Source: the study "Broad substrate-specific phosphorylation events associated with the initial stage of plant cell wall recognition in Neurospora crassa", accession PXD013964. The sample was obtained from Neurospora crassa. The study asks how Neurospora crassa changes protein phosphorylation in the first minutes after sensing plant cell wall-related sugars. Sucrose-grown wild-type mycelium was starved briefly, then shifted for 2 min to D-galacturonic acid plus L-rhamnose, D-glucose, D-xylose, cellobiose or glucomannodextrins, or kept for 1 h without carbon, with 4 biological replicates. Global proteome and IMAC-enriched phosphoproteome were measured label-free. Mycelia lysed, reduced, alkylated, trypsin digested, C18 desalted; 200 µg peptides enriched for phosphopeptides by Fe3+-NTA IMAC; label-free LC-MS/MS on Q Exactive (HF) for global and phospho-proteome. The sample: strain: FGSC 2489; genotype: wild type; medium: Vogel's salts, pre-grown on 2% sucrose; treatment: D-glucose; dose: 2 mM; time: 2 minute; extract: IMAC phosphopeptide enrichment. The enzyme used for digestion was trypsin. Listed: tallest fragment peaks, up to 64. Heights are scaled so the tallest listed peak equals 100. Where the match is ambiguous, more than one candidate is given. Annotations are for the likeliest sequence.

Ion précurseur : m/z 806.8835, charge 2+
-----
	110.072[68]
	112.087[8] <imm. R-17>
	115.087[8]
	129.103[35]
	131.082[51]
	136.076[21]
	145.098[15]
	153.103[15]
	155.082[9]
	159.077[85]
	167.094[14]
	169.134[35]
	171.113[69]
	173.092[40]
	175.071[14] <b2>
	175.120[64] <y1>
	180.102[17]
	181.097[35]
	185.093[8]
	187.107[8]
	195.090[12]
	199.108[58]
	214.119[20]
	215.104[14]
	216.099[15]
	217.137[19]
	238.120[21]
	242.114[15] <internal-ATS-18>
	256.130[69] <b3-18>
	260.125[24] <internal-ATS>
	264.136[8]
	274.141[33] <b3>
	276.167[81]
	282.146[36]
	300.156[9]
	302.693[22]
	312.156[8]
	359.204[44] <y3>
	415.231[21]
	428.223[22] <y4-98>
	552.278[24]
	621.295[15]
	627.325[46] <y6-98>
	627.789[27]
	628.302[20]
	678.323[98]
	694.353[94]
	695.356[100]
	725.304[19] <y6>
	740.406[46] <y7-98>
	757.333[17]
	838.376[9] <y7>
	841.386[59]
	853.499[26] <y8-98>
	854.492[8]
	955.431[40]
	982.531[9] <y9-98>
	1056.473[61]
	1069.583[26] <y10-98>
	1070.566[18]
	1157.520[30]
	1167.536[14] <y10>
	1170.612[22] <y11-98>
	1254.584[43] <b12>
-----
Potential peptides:
- SSVATSEIIAQS(ph)PSR (confidence 0.98)
Molecular formula: C63H110N19O28P; Calculated mass: 1611.7505 Da; Precursor mass error: +1.2 ppm; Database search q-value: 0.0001; Measured neutral mass: 1611.752 Da; Residues the ladder does not order: A4-T5, S6-I8, A10-S12, P13-S14